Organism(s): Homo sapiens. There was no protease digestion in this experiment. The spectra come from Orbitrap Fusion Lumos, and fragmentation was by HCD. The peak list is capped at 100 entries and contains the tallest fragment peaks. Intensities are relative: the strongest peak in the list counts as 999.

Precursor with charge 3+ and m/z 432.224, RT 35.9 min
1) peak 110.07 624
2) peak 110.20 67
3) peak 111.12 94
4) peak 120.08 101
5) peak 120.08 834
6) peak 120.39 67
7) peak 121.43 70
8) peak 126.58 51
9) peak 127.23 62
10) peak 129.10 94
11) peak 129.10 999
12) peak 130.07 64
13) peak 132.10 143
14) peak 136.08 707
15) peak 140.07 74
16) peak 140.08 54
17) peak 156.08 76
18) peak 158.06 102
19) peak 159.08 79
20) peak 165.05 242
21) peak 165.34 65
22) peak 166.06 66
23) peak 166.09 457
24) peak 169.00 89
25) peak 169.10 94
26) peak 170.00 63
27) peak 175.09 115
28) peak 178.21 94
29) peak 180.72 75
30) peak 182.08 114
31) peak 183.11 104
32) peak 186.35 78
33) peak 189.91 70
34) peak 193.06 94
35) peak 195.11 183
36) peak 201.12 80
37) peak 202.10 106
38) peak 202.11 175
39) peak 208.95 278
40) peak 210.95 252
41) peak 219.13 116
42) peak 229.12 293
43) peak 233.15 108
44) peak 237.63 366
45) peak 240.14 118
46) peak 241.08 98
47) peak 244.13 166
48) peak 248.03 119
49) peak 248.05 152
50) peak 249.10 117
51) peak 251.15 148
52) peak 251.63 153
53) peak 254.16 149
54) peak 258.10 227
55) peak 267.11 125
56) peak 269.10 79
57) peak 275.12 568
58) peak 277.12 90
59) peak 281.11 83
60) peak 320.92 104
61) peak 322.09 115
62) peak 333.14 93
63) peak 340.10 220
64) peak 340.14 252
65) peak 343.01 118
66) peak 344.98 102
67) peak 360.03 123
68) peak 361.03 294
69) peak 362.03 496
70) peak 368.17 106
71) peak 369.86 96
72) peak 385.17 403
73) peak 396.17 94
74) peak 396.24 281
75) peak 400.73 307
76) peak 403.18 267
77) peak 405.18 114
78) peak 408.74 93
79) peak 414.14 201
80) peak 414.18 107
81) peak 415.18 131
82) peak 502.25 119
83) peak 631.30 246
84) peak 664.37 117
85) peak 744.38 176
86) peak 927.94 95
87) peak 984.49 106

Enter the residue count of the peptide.
10 residues in total.

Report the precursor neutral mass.
1293.650 Da, where the mass equals 3 times (m/z − 1.00728).

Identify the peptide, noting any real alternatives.
* HHQVEIKQEF (0.99)

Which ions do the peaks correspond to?
166.09: y1, 664.37: y5, 275.12: b2, 403.18: b3, 202.10: b3^2, 502.25: b4, 251.63: b4^2, 631.30: b5, 744.38: b6, 277.12: y2-18, 405.18: y3-18, 385.17: b3-18, 110.07: immonium H, 120.08: immonium F

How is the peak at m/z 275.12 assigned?
You are looking at b2 at m/z 275.12, which corresponds to the first 2 residues (HH), charge 1+.

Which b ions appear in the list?
b2, b3, b4, b5 and b6.

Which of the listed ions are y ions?
y1 and y5.

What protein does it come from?
Glycerol kinase 3 (GK3, Q14409), residues 38 to 47; it is shared, with other genes numbering 1.